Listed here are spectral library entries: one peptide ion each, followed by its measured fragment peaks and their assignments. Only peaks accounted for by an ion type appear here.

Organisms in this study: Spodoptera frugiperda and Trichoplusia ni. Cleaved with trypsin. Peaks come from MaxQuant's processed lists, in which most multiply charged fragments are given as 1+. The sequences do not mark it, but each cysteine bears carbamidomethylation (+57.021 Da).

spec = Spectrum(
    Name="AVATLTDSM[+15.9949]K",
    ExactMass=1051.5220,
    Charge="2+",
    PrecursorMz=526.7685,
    peak_list=[(129.102,298,"y1-H2O"),(130.087,103,"y1-NH3"),(143.118,999,"a2"),(145.097,59,"internal AT-CO"),(147.113,183,"y1"),(171.113,555,"b2"),(173.092,84,"internal AT"),(242.150,86,"b3"),(294.148,59,"y2"),(317.183,98,"y3-CH4SO"),(381.181,114,"y3"),(496.207,82,"y4"),(533.257,183,"y5-CH4SO"),(597.255,191,"y5"),(646.344,138,"y6-CH4SO"),(710.338,118,"y6"),(747.388,161,"y7-CH4SO"),(811.386,92,"y7"),(818.425,331,"y8-CH4SO"),(882.425,156,"y8")]
)
Conf.: confident

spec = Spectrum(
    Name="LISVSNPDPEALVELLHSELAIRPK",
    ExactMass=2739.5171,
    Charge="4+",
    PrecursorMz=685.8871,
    peak_list=[(110.072,144,"imm(H)"),(129.102,106,"y1-H2O"),(147.113,121,"y1"),(159.113,314,"internal SV-CO"),(185.092,143,"internal PD-CO"),(187.108,214,"internal SV"),(199.108,158,"internal PE-CO"),(199.181,842,"a2"),(202.082,141,"internal SN"),(213.087,381,"internal PD"),(227.102,259,"internal PE"),(227.176,336,"b2"),(229.119,116,"internal VE"),(296.198,121,"b3-H2O"),(298.139,331,"internal PEA"),(314.207,104,"b3"),(395.265,95,"b4-H2O"),(400.267,88,"y3"),(411.226,150,"internal PEAL"),(584.387,125,"y5"),(614.352,94,"b6"),(697.471,127,"y6"),(809.482,110,"y14++"),(845.000,142,"y15++"),(913.546,415,"y8"),(1050.606,778,"y9"),(1163.691,202,"y10"),(1276.768,98,"y11"),(1387.802,135,"y12-H2O"),(1405.816,394,"y12"),(1504.885,426,"y13"),(1818.051,175,"y16"),(1915.103,999,"y17"),(2127.184,203,"y19")]
)
Conf.: confident

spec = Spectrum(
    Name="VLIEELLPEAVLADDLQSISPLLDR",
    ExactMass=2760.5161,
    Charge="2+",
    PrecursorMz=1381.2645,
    peak_list=[(175.119,418,"y1"),(213.159,263,"b2"),(227.175,139,"internal LI"),(243.134,278,"internal IE"),(259.091,169,"internal EE"),(298.138,126,"internal PEA"),(326.244,273,"b3"),(356.216,226,"internal LIE"),(372.176,657,"internal IEE"),(437.274,128,"b4-H2O"),(455.288,195,"b4"),(485.260,600,"internal LIEE"),(556.333,136,"a5"),(566.320,204,"b5-H2O"),(584.328,936,"b5"),(613.365,464,"y5"),(669.417,202,"a6"),(697.413,679,"b6"),(700.397,666,"y6"),(900.513,195,"y8"),(1141.661,426,"y10"),(1256.682,330,"y11"),(1371.702,322,"y12"),(1442.746,285,"y13"),(1555.831,457,"y14"),(1654.886,120,"y15"),(1725.929,160,"y16"),(1952.035,999,"y18"),(2065.112,189,"y19")]
)
Conf.: confident

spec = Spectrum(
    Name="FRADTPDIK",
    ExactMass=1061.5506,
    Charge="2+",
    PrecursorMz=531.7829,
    peak_list=[(120.081,165,"imm(F)"),(129.102,475,"y1-H2O"),(130.086,389,"y1-NH3"),(147.113,631,"y1"),(213.087,109,"internal PD"),(242.186,59,"y2-H2O"),(260.197,451,"y2"),(287.150,92,"b2-NH3"),(304.178,57,"b2"),(490.241,287,"b4"),(563.294,27,"a5"),(591.284,197,"b5"),(803.367,999,"b7"),(916.454,38,"b8")]
)
Conf.: confident

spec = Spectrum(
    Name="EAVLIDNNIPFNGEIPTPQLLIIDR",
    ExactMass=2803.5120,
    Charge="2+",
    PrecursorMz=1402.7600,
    peak_list=[(120.081,89,"imm(F)"),(175.119,234,"y1"),(201.086,92,"b2"),(290.145,65,"y2"),(300.155,238,"b3"),(395.228,91,"b4-H2O"),(403.231,103,"y3"),(413.239,166,"b4"),(457.202,121,"internal IDNN"),(516.312,71,"y4"),(852.409,107,"b8-NH3"),(967.594,201,"y8"),(1165.694,686,"y10"),(1278.781,88,"y11"),(1464.854,67,"y13"),(1805.980,85,"y16-NH3"),(1823.002,999,"y16")]
)
Conf.: confident